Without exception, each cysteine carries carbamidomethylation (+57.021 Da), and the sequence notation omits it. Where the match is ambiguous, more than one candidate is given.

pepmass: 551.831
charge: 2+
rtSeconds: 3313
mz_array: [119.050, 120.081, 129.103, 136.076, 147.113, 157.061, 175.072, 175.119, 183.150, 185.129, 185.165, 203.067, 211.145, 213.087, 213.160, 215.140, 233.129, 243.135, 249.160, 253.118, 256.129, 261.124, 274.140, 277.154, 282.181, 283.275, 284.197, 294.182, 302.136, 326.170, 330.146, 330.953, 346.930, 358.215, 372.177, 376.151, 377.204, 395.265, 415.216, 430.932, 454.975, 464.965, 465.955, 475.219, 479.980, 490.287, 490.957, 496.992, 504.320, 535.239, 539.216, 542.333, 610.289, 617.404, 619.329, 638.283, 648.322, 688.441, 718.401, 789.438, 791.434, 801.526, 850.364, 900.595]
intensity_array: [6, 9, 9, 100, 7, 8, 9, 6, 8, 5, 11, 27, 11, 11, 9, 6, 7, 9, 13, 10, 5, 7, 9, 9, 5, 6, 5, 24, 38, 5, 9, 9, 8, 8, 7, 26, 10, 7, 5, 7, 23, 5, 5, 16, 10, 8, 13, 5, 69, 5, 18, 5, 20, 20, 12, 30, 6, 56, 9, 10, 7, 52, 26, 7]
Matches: {"SDVLALPIFK": 0.99}
Theoretical neutral mass: 1101.6434 Da
Share of listed intensity explained: 41%
Cleavages seen: 7 of 9
Observed mass: 1101.647 Da
Interpreted peaks: 147.113 y1 +K | 294.182 y2 +F | 504.320 y4 +PI | 617.404 y5 +L | 688.441 y6 +A | 801.526 y7 +L | 900.595 y8 +V | 203.067 b2 +SD | 302.136 b3 +V | 415.216 b4 +L | 129.103 y1-H2O | 277.154 y2-NH3 | 175.072 a2 | 274.140 a3 | 282.181 int. ALP | 284.197 int. VLA | 358.215 int. PIF | 395.265 int. LALP | 120.081 immonium F

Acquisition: The sample comes from Homo sapiens. These are HCD spectra.